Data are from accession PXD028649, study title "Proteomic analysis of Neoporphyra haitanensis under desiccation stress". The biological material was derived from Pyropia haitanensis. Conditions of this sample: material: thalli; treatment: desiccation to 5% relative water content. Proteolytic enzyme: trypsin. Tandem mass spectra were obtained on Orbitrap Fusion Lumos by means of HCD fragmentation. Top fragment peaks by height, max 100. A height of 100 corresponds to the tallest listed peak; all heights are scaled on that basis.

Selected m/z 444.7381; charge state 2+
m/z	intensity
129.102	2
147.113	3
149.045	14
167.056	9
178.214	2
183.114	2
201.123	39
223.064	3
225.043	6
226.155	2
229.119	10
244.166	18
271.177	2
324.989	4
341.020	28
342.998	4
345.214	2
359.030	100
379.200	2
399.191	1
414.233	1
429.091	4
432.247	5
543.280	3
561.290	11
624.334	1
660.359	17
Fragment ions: 129.102 [y1-H2O], 147.113 [y1], 201.123 [a2], 226.155 [y2-H2O], 229.119 [b2], 244.166 [y2], 345.214 [y3], 414.233 [y4-H2O], 432.247 [y4], 543.280 [y5-H2O], 561.290 [y5], 660.359 [y6]
Plausible peptides:
#1 DLVESTPK (99%)
PTMs: none | Theoretical neutral mass: 887.4600 Da | Mass error: +1.8 ppm